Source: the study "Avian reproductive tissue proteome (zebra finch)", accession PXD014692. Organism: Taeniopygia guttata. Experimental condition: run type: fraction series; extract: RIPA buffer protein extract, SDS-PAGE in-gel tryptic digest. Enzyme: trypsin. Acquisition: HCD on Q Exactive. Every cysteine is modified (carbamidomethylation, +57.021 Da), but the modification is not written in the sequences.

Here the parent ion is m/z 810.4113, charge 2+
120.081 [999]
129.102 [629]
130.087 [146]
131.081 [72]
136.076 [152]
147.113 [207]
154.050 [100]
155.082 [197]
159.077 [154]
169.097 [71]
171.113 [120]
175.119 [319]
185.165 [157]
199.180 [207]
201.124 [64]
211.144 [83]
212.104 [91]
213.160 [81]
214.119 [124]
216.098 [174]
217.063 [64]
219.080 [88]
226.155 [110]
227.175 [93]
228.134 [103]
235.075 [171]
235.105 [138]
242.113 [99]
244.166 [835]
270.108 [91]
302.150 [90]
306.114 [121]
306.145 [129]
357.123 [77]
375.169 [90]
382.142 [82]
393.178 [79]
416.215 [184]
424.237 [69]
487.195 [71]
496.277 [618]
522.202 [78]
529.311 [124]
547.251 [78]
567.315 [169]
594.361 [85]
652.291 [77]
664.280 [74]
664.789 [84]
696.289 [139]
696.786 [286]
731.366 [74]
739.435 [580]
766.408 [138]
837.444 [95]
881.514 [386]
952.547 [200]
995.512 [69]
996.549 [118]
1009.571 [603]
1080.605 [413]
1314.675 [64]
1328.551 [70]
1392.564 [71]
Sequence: SAFSM(+15.99)AGAAAPLLGDPK - firm
PTMs: oxidation on M5
Formula: C71H114N18O23S
Calculated mass: 1618.8025 Da
Precursor error: +3.4 ppm
Share of listed intensity explained: 69%
Backbone bonds with an ion: 11 of 16
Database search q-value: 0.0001
Marked peaks: [(147.113, "y1 +K"), (244.166, "y2 +P"), (416.215, "y4 +GD"), (739.435, "y7 +PLL"), (881.514, "y9 +AA"), (952.547, "y10 +A"), (1009.571, "y11 +G"), (1080.605, "y12 +A"), (1314.675, "y14 +SM(+15.99)"), (159.077, "b2 +SA"), (306.145, "b3 +F"), (393.178, "b4 +S"), (129.102, "y1-H2O"), (130.087, "y1-NH3"), (226.155, "y2-H2O"), (375.169, "b4-H2O"), (522.202, "b5-H2O"), (547.251, "b6-CH4SO"), (131.081, "a2"), (169.097, "AP internal"), (171.113, "LG internal"), (199.180, "LL-CO internal"), (211.144, "PL internal"), (214.119, "AAA internal"), (217.063, "SM(+15.99)-H2O internal"), (219.080, "M(+15.99)A internal"), (227.175, "LL internal"), (235.075, "SM(+15.99) internal"), (270.108, "GDP internal"), (306.114, "SM(+15.99)A internal"), (382.142, "FSM(+15.99) internal"), (496.277, "PLLGD internal"), (120.081, "immonium F")]